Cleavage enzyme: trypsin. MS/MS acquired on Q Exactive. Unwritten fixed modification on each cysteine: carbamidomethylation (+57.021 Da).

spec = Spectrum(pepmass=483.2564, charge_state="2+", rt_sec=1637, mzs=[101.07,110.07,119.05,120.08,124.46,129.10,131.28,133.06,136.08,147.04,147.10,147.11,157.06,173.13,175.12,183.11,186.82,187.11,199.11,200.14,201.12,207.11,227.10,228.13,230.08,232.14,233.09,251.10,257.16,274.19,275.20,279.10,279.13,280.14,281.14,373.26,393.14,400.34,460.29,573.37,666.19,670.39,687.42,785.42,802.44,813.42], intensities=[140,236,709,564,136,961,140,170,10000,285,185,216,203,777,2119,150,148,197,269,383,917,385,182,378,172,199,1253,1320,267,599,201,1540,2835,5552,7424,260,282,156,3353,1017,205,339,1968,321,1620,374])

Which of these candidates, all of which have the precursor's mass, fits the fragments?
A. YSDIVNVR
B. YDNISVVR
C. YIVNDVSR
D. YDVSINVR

YDNISVVR, candidate B.

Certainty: 0.99
Explained peaks:
136.08	Imm-Y
173.13	int IS-CO
175.12	y1
183.11	int IS-H2O
187.11	int SV
200.14	int NI-CO
201.12	int IS
228.13	int NI
230.08	int DN
251.10	a2
257.16	y2-NH3
274.19	y2
279.10	b2
373.26	y3
393.14	b3
460.29	y4
573.37	y5
670.39	y6-NH3
687.42	y6
785.42	y7-NH3
802.44	y7